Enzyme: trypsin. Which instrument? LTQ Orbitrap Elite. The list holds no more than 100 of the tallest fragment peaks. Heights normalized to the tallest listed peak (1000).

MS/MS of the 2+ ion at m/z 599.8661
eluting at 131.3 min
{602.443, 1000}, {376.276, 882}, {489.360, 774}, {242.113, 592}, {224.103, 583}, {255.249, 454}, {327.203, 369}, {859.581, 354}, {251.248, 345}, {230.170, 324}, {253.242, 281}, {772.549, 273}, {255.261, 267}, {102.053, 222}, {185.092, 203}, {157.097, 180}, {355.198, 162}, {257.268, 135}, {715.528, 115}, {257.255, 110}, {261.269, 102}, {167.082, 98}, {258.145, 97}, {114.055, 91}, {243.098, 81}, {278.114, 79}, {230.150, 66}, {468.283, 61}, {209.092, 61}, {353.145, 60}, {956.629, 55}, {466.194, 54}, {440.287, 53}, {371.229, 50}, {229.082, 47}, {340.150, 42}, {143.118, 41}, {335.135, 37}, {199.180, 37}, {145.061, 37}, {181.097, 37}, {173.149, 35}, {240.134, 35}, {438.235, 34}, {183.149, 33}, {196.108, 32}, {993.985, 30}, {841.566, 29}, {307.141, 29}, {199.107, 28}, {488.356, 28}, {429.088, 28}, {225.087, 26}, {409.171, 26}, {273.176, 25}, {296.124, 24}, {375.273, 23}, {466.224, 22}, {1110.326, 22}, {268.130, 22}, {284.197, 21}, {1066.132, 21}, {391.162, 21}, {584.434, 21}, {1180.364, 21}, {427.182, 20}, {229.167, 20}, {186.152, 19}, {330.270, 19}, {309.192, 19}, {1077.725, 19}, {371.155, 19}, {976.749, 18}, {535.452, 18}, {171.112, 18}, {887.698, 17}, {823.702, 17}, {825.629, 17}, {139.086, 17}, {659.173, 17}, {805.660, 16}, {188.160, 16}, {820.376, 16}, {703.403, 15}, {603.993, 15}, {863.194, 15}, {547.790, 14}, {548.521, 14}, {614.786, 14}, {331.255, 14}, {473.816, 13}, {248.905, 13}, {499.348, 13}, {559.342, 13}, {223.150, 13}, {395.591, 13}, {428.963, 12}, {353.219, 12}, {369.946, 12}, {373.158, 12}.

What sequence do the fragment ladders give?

The 2+ precursor at m/z 599.8661 corresponds to a neutral mass of 1197.718 Da.

Start at 19.018 (water plus a proton) and follow the y series from the C-terminus:
y1 376.276: +357.258 = K(+229.16)
y2 489.360: +113.084 = L/I
y3 602.443: +113.083 = L/I
y4 715.528: +113.085 = L/I
y5 772.549: +57.021 = G
y6 859.581: +87.032 = S
y7 956.629: +97.048 = P
From the end of the y ladder to the whole peptide (MH+): 242.10 = a gap consistent with N + Q

b-ion ladder, read starting at the N-terminus, from a single proton (1.007):
b1 114.055: +113.048 = A with the terminal +42.01
b2 243.098: +129.043 = E
b3 340.150: +97.052 = P
b4 427.182: +87.032 = S

The peptide [Acetyl]-AEPSGILIK[TMT6plex] is the match, with a theoretical mass of 1197.717 Da. The ladders do not distinguish L from I.

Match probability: 0.99
Peak identities:
102.053: immonium E
114.055: b1
224.103: internal PSG-H2O
225.087: b2-H2O
230.170: tag ion
240.134: internal SGI-H2O
242.113: internal PSG
243.098: b2
258.145: internal SGI
284.197: internal GIL
340.150: b3
355.198: internal PSGI
371.155: internal EPSG
371.229: internal SGIL
376.276: y1
409.171: b4-H2O
427.182: b4
466.194: b5-H2O
468.283: internal PSGIL
489.360: y2
584.434: y3-H2O
602.443: y3
715.528: y4
772.549: y5
841.566: y6-H2O
859.581: y6
956.629: y7